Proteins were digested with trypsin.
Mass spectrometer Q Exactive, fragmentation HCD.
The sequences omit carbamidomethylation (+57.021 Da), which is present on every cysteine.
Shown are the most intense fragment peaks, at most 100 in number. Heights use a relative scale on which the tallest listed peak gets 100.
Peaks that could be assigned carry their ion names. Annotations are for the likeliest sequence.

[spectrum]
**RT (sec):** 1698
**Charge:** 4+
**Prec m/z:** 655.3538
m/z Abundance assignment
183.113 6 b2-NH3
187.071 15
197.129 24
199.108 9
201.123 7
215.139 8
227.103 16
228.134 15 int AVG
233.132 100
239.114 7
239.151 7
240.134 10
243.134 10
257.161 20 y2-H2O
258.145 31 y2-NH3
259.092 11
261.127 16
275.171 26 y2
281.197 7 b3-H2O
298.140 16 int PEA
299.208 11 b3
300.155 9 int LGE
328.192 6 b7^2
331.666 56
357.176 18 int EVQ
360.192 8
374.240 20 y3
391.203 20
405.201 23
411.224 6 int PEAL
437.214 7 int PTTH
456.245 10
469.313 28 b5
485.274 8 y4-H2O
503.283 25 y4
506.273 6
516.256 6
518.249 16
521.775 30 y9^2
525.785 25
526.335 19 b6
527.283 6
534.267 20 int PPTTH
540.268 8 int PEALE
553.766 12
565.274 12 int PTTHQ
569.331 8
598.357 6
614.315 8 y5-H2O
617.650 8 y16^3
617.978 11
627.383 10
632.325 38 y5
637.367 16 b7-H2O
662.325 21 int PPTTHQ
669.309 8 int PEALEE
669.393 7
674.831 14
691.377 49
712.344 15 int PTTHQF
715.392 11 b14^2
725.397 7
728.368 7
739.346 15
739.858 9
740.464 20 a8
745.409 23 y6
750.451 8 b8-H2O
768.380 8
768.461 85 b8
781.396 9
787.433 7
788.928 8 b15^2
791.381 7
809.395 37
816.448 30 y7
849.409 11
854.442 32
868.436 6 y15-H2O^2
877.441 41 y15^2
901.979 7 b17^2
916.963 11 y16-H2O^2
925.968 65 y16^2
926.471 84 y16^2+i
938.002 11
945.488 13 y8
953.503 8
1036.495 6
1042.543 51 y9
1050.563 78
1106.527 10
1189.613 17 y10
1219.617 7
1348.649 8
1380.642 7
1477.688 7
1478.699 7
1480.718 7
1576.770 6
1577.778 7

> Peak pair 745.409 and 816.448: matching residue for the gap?
The residue mass of alanine (A) is 71.037, which matches the gap of 71.039.

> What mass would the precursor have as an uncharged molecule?
Computed: 2617.386 Da. Method: (m/z − 1.00728) × 4.

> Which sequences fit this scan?
KAVGLGELPPTTHQFPEALEEVQK
Match probability: 99%
Other possibilities: n/a

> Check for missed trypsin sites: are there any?
1 left uncut: after K1.

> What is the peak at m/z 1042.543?
m/z 1042.543: y9, the last 9 residues (PEALEEVQK), charge 1+.

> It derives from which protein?
H(2):CoB-CoM heterodisulfide,ferredoxin reductase subunit C (hdrC, O27906, Methanothermobacter thermautotrophicus), residues 141 to 164.

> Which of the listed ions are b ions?
b3, b5, b6, b7, b8, b14, b15 and b17.